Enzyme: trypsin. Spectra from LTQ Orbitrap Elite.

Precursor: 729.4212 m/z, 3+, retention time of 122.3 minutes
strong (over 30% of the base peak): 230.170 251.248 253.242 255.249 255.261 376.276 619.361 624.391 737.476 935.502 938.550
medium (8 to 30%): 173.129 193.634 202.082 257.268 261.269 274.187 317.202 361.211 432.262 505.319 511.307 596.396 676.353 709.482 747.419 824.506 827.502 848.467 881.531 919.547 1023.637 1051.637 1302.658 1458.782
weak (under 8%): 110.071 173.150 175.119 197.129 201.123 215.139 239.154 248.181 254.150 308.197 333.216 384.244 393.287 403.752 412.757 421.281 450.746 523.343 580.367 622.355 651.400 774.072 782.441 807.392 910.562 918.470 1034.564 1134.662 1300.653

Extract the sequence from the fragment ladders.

The 3+ precursor ion, m/z 729.4212, has neutral mass 2185.242 Da.

y series, C-terminal residue first, counted from water plus a proton (19.018):
y1 376.276: +357.258 = K(+229.16)
y2 505.319: +129.043 = E
y3 619.361: +114.042 = N
y4 747.419: +128.058 = Q
y5 848.467: +101.048 = T
y6 935.502: +87.035 = S
y7 1034.564: +99.062 = V
From the last y ion to the intact peptide (MH+): 1151.69 = a gap that this step does not resolve

b series read N-terminus first; origin at a proton (1.007):
b1 317.202: +316.195 = S with the terminal +229.16
b3 511.307: +194.105 = tentatively P + P
b4 624.391: +113.084 = L/I
b5 737.476: +113.085 = L/I
b6 824.506: +87.030 = S
b7 881.531: +57.025 = G
b8 938.550: +57.019 = G
b9 1051.637: +113.087 = L/I

Given the precursor mass, the b ion at 1051.637 and the y ion at 1034.564 break bonds that are 101.06 apart: T

Sequence with mass gaps: [+229.1629]-S[194.105 Da]LLSGGLTVSTQNEK[+229.1629]. Any L could be I.

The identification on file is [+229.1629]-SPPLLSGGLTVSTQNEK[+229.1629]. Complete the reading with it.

194.105: PP, 194.106 by calculation
Total: 2185.236 Da calculated, 2185.242 Da from the precursor.

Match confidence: 99%
Annotation: 202.082 [internal SGG]; 230.170 [intact tag]; 308.197 [internal PPL]; 317.202 [b1]; 376.276 [y1]; 421.281 [internal PPLL]; 505.319 [y2]; 511.307 [b3]; 596.396 [a4]; 619.361 [y3]; 624.391 [b4]; 709.482 [a5]; 737.476 [b5]; 747.419 [y4]; 824.506 [b6]; 848.467 [y5]; 881.531 [b7]; 918.470 [y6-NH3]; 935.502 [y6]; 938.550 [b8]; 1023.637 [a9]; 1034.564 [y7]; 1051.637 [b9]; 1134.662 [b10-H2O]